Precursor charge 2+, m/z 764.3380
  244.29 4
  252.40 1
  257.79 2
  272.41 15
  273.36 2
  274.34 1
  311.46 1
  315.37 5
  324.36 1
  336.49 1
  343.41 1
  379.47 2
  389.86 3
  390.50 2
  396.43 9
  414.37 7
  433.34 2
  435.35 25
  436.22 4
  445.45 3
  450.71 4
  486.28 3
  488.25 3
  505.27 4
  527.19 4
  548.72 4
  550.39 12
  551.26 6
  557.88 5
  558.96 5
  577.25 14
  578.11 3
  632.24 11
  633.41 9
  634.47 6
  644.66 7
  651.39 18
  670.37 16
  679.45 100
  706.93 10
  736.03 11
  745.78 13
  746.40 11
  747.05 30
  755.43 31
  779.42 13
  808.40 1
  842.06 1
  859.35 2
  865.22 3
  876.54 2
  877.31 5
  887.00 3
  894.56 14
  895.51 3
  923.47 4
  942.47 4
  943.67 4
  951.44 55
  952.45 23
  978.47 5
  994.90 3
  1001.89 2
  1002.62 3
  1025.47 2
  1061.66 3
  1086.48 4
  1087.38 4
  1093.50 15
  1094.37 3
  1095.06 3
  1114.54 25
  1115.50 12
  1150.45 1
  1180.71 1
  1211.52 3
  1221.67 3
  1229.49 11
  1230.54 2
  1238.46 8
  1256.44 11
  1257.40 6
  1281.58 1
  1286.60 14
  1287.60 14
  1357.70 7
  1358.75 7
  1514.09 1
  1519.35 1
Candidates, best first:
1. VAAGDYGDQTDYPR (confidence 0.99)
Mods: none
Formula: C65H94N18O25
Error: -1.5 ppm
Cleavages seen: 11 of 13
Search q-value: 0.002
Protein match: Slr1512 protein (slr1512, P73953)
Protein's organism: Synechocystis sp.
Cleavage: one end was not made by the enzyme
Annotated peaks:
679.45	y12^2+
951.44	y8
755.43	p-H2O^2+
435.35	y3
1114.54	y9
952.45	y8 iso1
651.39	y5
670.37	y12-H2O^2+
272.41	y2
1093.50	b11
1286.60	y11
577.25	b6
894.56	y7
1287.60	y11 iso1
779.42	y6
550.39	y4
1115.50	y9 iso1
1256.44	b12
1229.49	y10
396.43	b5-H2O
1238.46	b12-H2O
414.37	b5
1357.70	y12
1257.40	b12 iso1
551.26	y4 iso1
557.88	y9^2+
978.47	b10
436.22	y3 iso1
1094.37	b11 iso1
578.11	b6 iso1
895.51	y7 iso1
1211.52	y10-H2O
1230.54	y10 iso1
876.54	y7-H2O

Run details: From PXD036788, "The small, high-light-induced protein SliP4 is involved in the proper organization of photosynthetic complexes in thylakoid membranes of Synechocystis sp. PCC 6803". The biological source of the sample is Synechocystis sp. PCC 6803. The study characterises SliP4, a 37-amino-acid high-light-induced protein of Synechocystis sp. PCC 6803, and its association with photosystem I, photosystem II and NDH1 complexes. FLAG-tagged SliP4 and associated proteins were purified from wild-type, PSI-less and PSII-less backgrounds, separated by native and SDS gels, and gel bands or spots were identified by mass spectrometry. Protease for the digest: trypsin. Which instrument? LTQ Orbitrap Velos. MS2 resolution: low (0.5 m/z tolerance).